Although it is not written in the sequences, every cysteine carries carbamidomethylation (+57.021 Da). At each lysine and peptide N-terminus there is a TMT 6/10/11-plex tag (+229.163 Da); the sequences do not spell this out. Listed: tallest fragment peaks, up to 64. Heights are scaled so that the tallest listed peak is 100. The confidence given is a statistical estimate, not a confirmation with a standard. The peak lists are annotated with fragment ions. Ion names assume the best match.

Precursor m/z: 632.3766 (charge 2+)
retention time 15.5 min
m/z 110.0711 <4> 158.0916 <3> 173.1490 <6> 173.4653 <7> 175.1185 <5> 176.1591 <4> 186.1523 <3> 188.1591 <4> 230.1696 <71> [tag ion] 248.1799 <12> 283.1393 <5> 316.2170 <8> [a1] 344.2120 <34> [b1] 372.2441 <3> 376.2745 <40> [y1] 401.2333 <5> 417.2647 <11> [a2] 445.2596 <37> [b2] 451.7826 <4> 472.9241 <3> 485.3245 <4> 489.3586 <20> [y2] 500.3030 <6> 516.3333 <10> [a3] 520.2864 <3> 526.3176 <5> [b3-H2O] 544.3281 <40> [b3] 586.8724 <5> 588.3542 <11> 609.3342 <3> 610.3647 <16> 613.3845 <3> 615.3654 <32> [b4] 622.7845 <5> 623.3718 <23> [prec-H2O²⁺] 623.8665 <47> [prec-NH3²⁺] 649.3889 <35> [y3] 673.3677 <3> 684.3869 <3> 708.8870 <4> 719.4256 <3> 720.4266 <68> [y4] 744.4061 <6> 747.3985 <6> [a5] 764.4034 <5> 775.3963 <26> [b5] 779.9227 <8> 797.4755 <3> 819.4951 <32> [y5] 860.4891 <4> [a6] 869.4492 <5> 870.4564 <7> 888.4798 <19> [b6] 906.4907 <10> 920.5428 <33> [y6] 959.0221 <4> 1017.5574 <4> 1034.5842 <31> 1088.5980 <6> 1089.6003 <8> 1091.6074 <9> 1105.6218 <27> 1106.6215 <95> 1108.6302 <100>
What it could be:
- NTVACLK - 99%
Mods: only the fixed ones
Elemental formula: C49[13C]8H100N12[15N]2O15S
Bonds covered: 6 of 6
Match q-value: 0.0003

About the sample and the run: The sample analysed here came from Thermochaetoides thermophila. Sample details: strain: CGMCC 3.17990; material: mycelium; medium: CCM medium; time: 3 days growth; temperature: 30, 50 and 55 °C mixed in one TMT set; fraction: 17. The protease used was trypsin. Run on Q Exactive Plus, fragmented with HCD.